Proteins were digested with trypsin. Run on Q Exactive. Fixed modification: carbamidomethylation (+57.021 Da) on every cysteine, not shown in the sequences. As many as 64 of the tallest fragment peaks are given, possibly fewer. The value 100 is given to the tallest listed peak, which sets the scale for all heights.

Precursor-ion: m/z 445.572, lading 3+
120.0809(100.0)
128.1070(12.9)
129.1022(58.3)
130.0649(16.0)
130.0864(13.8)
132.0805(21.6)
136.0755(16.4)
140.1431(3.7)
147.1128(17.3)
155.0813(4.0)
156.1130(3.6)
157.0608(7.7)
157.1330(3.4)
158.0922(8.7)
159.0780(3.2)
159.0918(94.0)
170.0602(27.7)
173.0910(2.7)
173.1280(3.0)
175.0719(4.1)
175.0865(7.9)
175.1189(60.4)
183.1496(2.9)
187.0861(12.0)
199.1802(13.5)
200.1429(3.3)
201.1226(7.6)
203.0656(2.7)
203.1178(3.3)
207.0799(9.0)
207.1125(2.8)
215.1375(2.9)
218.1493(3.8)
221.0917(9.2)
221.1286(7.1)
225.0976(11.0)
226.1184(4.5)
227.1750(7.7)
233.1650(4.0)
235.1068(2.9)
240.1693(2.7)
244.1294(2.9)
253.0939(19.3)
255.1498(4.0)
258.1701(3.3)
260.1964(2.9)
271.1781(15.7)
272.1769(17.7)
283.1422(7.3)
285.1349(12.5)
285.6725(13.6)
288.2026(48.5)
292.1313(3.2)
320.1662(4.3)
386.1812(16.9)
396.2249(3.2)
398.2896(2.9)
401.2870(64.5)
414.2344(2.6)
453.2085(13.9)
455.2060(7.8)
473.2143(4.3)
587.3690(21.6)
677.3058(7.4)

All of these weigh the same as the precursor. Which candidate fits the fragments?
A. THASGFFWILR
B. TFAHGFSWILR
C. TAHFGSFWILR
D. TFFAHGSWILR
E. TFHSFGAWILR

Choice E, TFHSFGAWILR. b and y ions with a match: 4 for A, 5 for B, 5 for C, 4 for D and 7 for E.

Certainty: 0.99
Identified fragments: imm. F (120.08), y1-NH3+ (158.09), imm. W (159.09), y1+ (175.12), int. IL-CO (199.18), int. SF-CO (207.11), a2+ (221.13), int. HS (225.10), int. IL (227.18), int. SF (235.11), y2-NH3+ (271.18), int. FH (285.13), y4-NH3++ (285.67), y2+ (288.20), int. SFG (292.13), b3+ (386.18), y3+ (401.29), b4-H2O+ (455.21), b4+ (473.21), y4+ (587.37), b6+ (677.31)